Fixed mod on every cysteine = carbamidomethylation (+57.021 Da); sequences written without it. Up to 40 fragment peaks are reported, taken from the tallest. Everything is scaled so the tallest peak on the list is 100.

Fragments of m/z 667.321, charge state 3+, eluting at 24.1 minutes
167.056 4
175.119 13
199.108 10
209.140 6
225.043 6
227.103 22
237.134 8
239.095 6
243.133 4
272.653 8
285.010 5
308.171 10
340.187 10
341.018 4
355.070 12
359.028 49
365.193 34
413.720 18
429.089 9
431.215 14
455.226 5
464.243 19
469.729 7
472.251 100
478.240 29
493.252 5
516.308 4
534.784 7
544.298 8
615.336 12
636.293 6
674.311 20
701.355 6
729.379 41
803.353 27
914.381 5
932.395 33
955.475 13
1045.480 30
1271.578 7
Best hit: HVGHLANPELEESDPAER
Reliability: 99%
Other contenders: none close
Mods: none
Elemental formula: C84H130N26O31
Calculated monoisotopic mass: 1998.9395 Da
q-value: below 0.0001
Protein: Peptide deformylase (def, Q0RUN7)
Location: 110-127
Species: Frankia alni
Precursor neutral mass: 1998.941 Da
Residues the ladder does not order: H1-V2, G3-H4, S13-D14, P15-E17
Fragment assignments: 175.119 = y1 | 472.251 = y4 | 674.311 = y6 | 803.353 = y7 | 932.395 = y8 | 1045.480 = y9 | 1271.578 = y11 | 636.293 = y11++ | 237.134 = b2 | 431.215 = b4 | 544.298 = b5 | 272.653 = b5++ | 615.336 = b6 | 308.171 = b6++ | 729.379 = b7 | 365.193 = b7++ | 413.720 = b8++ | 955.475 = b9 | 478.240 = b9++ | 534.784 = b10++ | 455.226 = y4-NH3 | 914.381 = y8-H2O | 469.729 = b9-NH3++ | 209.140 = a2 | 516.308 = a5 | 199.108 = internal PE-CO | 227.103 = internal PE | 243.133 = internal EL | 340.187 = internal PEL

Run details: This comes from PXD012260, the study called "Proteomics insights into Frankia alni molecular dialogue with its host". Origin (species): Frankia alni ACN14a. Experimental condition: strain: ACN14a. The peptides result from digestion with trypsin. Instrument for these spectra: Q Exactive.